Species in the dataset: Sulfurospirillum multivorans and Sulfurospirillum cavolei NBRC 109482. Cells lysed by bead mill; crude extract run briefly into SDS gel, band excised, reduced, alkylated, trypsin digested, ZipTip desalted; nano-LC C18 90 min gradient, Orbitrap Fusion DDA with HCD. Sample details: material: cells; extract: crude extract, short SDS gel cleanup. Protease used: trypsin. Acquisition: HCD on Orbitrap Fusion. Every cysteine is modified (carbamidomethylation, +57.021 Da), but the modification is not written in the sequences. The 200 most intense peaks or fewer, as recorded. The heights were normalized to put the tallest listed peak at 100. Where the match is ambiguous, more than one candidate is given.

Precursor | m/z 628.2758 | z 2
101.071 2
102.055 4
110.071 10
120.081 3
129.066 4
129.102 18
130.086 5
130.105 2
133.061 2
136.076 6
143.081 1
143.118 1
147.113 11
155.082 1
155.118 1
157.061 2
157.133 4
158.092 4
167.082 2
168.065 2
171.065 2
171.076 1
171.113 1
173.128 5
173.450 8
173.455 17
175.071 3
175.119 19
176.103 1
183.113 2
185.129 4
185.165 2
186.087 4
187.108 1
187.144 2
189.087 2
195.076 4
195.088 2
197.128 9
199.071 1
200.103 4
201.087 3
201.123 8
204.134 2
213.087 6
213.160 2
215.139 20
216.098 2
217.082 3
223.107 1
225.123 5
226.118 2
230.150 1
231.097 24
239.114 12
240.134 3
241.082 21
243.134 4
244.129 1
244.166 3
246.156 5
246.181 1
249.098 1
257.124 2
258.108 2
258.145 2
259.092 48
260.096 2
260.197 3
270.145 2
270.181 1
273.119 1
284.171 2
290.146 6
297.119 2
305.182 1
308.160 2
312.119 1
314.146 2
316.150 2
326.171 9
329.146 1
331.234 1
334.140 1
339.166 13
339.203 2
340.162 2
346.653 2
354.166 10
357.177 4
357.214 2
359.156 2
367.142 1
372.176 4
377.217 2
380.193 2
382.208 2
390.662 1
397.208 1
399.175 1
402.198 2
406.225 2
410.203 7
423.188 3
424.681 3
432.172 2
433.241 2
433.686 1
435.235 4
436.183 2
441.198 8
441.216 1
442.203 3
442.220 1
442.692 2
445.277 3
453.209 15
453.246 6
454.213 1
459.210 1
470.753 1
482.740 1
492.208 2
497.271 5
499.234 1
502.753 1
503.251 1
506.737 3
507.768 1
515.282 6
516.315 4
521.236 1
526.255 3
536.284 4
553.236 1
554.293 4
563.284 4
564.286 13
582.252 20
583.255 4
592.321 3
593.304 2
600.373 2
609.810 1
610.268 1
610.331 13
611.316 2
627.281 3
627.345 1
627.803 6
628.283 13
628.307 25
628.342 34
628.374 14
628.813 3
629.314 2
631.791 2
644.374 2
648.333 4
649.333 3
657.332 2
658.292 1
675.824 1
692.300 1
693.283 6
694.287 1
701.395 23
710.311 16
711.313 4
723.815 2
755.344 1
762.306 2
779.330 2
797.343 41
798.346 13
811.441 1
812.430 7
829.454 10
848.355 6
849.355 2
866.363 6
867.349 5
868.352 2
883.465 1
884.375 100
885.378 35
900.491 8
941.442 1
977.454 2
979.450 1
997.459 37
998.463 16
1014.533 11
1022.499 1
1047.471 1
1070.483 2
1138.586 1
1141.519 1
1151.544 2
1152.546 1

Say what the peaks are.
| m/z | ion |
|---|---|
| 175.119 | y1 +R |
| 290.146 | y2 +D |
| 453.209 | y3 +Y |
| 582.252 | y4 +E |
| 710.311 | y5 +Q |
| 797.343 | y6 +S |
| 399.175 | y6^2+ |
| 884.375 | y7 +S |
| 442.692 | y7^2+ |
| 997.459 | y8 +I |
| 499.234 | y8^2+ |
| 259.092 | b2 +EE |
| 372.176 | b3 +I |
| 459.210 | b4 +S |
| 158.092 | y1-NH3 |
| 273.119 | y2-NH3 |
| 436.183 | y3-NH3 |
| 692.300 | y5-H2O |
| 693.283 | y5-NH3 |
| 346.653 | y5-H2O^2+ |
| 779.330 | y6-H2O |
| 390.662 | y6-NH3^2+ |
| 866.363 | y7-H2O |
| 867.349 | y7-NH3 |
| 433.686 | y7-H2O^2+ |
| 979.450 | y8-H2O |
| 241.082 | b2-H2O |
| 354.166 | b3-H2O |
| 441.198 | b4-H2O |
| 102.055 | a1 |
| 231.097 | a2 |
| 157.061 | int SS-H2O |
| 173.128 | int IS-CO |
| 175.071 | int SS |
| 183.113 | int IS-H2O |
| 201.123 | int IS |
| 216.098 | int SQ |
| 258.108 | int QE |
| 432.172 | int SSQE |
| 101.071 | imm Q |
| 136.076 | imm Y |
| 260.096 | b2 M+1 |
| 442.203 | b4-H2O M+1 |
| 454.213 | y3 M+1 |
| 583.255 | y4 M+1 |
| 694.287 | y5-NH3 M+1 |
| 711.313 | y5 M+1 |
| 798.346 | y6 M+1 |
| 868.352 | y7-NH3 M+1 |
| 885.378 | y7 M+1 |
| 998.463 | y8 M+1 |

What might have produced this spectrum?
EEISSQEYDR
Certainty: high, 99%
Lower-ranked matches: none found
Looks chimeric with: EINAQGQANAIK (2+, m/z 628.83): y1 147.113, b2 243.134, y2 260.197, y3 331.234, b3 357.177, y4 445.277, y5 516.315, y6 644.374, y7 701.395, y8 829.454, y9 900.491, y10 1014.533